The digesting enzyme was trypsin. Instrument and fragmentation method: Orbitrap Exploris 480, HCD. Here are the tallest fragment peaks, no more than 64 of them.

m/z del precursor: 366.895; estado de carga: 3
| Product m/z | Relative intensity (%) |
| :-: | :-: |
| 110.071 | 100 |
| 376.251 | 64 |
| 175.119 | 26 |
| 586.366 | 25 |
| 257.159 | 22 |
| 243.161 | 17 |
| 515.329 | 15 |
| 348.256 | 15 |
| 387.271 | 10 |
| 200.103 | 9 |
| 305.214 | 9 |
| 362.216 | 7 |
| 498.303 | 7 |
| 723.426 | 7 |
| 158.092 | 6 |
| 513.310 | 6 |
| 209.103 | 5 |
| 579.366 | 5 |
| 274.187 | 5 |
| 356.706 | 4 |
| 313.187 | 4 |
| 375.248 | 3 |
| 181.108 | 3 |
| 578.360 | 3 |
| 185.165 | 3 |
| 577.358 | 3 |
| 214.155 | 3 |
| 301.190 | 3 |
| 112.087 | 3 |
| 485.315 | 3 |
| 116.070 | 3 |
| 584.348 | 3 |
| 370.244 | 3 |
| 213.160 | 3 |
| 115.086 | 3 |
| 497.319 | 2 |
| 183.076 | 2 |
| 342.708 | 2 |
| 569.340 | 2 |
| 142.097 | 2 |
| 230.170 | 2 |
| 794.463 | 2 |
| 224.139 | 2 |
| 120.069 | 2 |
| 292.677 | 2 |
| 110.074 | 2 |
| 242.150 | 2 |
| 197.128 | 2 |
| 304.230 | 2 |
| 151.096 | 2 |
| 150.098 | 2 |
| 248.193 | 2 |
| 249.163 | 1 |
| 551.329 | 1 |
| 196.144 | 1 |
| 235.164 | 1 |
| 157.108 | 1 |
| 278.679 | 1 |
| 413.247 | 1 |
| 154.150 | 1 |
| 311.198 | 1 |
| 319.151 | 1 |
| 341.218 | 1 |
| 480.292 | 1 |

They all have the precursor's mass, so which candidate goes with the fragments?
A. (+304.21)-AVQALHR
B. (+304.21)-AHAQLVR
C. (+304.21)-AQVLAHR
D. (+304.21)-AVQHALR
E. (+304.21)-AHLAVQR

B, i.e. (+304.21)-AHAQLVR. How many b and y ions does each candidate match? 4 for A, 14 for B, 4 for C, 4 for D and 7 for E.

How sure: 99%
Ion assignments: 110.071 is imm(H), 112.087 is imm(R-NH3), 157.108 is y_1-H2O, 158.092 is y_1-NH3, 175.119 is y_1, 181.108 is internal-HA-CO, 185.165 is internal-LV-CO, 200.103 is internal-AQ, 209.103 is internal-HA, 213.160 is internal-LV, 214.155 is internal-QL-CO, 242.150 is internal-QL, 257.159 is b_2++, 274.187 is y_2, 292.677 is b_3++, 305.214 is intact tag, 313.187 is internal-AQL, 341.218 is internal-QLV, 348.256 is a_1, 356.706 is b_4++, 362.216 is y_6++, 370.244 is y_3-NH3, 376.251 is b_1, 387.271 is y_3, 413.247 is b_5++, 485.315 is a_2, 497.319 is y_4-H2O, 498.303 is y_4-NH3, 513.310 is b_2, 515.329 is y_4, 569.340 is y_5-NH3, 584.348 is b_3, 586.366 is y_5, 723.426 is y_6